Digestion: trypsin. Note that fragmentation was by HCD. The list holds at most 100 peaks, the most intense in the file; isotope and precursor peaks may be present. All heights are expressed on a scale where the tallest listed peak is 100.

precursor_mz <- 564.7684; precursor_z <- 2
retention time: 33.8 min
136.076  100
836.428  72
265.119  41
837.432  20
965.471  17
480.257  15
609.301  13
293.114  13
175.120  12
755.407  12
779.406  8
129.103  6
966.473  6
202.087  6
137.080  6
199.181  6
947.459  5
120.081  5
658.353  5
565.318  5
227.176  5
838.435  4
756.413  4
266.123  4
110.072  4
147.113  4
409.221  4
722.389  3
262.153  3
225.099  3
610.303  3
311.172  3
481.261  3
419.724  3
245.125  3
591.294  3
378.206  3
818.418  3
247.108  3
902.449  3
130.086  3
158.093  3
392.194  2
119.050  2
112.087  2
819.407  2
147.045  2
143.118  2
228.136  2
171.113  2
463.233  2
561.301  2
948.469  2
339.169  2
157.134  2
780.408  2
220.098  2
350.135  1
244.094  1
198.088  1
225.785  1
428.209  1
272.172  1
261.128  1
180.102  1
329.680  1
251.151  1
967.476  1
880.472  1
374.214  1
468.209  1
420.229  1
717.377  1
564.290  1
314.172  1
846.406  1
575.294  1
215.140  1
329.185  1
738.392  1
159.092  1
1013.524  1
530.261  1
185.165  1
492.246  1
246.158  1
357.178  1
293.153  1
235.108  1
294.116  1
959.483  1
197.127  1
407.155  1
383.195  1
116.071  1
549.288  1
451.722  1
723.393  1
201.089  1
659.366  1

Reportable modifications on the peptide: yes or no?
Negative.

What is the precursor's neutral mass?
1127.522 Da. Working: subtract the proton mass 1.00728 from the m/z, then multiply by 2.

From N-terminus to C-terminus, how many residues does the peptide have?
Length: 10 residues.

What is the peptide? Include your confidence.
YEGGLEAFSR 99%

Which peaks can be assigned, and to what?
112.087 (imm. R-NH3); 120.081 (imm. F); 136.076 (imm. Y); 137.080 (imm. Y 13C); 143.118 (int. GL-CO); 158.093 (y1-NH3); 171.113 (int. GL); 175.120 (y1); 201.089 (int. EA); 228.136 (int. GGL); 235.108 (int. FS); 244.094 (int. EGG); 245.125 (y2-NH3); 262.153 (y2); 265.119 (a2); 266.123 (a2 13C); 293.114 (b2); 294.116 (b2 13C); 314.172 (int. LEA); 350.135 (b3); 357.178 (int. EGGL); 392.194 (y3-NH3); 407.155 (b4); 409.221 (y3); 463.233 (y4-NH3); 480.257 (y4); 481.261 (y4 13C); 591.294 (y5-H2O); 609.301 (y5); 610.303 (y5 13C); 722.389 (y6); 723.393 (y6 13C); 779.406 (y7); 780.408 (y7 13C); 818.418 (y8-H2O); 819.407 (y8-NH3); 836.428 (y8); 837.432 (y8 13C); 838.435 (y8 13C2); 947.459 (y9-H2O); 948.469 (y9-H2O 13C); 965.471 (y9); 966.473 (y9 13C); 967.476 (y9 13C2)

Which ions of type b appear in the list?
b2, b3 and b4.

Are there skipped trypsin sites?
The peptide contains none.